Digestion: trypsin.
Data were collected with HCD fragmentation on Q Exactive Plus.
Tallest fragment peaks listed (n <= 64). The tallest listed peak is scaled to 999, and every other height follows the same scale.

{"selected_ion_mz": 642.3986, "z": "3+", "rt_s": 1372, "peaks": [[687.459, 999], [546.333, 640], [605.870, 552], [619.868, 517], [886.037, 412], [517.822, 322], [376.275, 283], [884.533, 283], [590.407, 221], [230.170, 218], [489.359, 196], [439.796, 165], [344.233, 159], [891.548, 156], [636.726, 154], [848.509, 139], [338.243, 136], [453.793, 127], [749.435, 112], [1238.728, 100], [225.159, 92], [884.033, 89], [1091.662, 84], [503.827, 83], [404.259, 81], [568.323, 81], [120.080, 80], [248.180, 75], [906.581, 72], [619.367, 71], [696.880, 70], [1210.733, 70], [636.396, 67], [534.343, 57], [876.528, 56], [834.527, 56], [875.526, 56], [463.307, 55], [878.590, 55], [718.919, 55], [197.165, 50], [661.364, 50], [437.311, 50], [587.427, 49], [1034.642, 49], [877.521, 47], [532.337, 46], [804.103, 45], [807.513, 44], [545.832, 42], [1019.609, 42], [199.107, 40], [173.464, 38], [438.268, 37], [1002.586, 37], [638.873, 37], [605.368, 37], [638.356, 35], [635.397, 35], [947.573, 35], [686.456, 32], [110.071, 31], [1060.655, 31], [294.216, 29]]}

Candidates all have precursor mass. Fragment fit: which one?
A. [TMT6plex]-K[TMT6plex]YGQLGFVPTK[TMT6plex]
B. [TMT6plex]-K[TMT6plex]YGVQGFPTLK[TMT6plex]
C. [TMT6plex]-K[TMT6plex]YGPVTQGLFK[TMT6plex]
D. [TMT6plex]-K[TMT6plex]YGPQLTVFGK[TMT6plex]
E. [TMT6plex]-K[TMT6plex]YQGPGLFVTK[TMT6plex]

B.

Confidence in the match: 0.99
Annotation:
imm. F 120.080
int. PT 199.107
cleaved tag 230.170
b1 2+ 294.216
y4 2+ 344.233
y1 376.275
b3 2+ 404.259
b4 2+ 453.793
y2 489.359
b5 2+ 517.822
b6 2+ 546.333
b1 587.427
y3 590.407
b7 2+ 619.868
precursor-H2O 3+ 636.396
precursor-NH3 3+ 636.726
y10-NH3 2+ 661.364
y4 687.459
b9 2+ 718.919
b3 807.513
y5 834.527
a4 878.590
y6 891.548
b4 906.581
y7-NH3 1002.586
y7 1019.609
b5 1034.642
b6 1091.662
a7 1210.733
b7 1238.728